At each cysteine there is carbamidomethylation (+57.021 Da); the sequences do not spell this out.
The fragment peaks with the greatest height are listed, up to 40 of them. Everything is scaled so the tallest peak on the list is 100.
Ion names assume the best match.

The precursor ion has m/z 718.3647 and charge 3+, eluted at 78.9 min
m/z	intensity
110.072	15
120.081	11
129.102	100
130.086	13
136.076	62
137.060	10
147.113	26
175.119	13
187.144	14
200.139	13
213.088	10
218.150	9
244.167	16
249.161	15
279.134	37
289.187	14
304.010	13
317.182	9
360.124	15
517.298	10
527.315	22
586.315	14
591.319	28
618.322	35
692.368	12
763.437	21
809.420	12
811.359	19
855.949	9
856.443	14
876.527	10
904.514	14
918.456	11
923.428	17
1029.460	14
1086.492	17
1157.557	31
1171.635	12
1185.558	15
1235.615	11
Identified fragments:
y_1 +K	147.11
y_5	591.32
y_6 +T	692.37
b_9	923.43
b_10 +Y	1086.49
b_11 +V	1185.56
y_1-H2O	129.10
y_1-NH3	130.09
y_3-CH4SO	317.18
y_5-CH4SO	527.32
y_8-CH4SO	904.51
immonium H	110.07
immonium Y	136.08
Call: TNAGLHNTNYVYLTPISM[+15.9949]K - high
Elemental formula: C95H149N25O30S; Calculated monoisotopic mass: 2152.0623 Da; Precursor mass error: +4.6 ppm; Backbone bonds with an ion: 6 of 18; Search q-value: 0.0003; Source protein: phosphatidylserine decarboxylase (psd, A0ABN0BDJ6); Species: Helicobacter cinaedi; Neutral mass: 2152.072 Da; Order not shown by the fragments: T1-N9, Y12-L13, P15-M18

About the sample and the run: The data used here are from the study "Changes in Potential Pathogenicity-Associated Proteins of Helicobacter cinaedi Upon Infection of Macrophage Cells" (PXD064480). Sample from Helicobacter cinaedi CCUG 18818 = ATCC BAA-847. Sample conditions: strain: ATCC BAA-847. Proteins were digested with trypsin. Instrument = Q Exactive HF.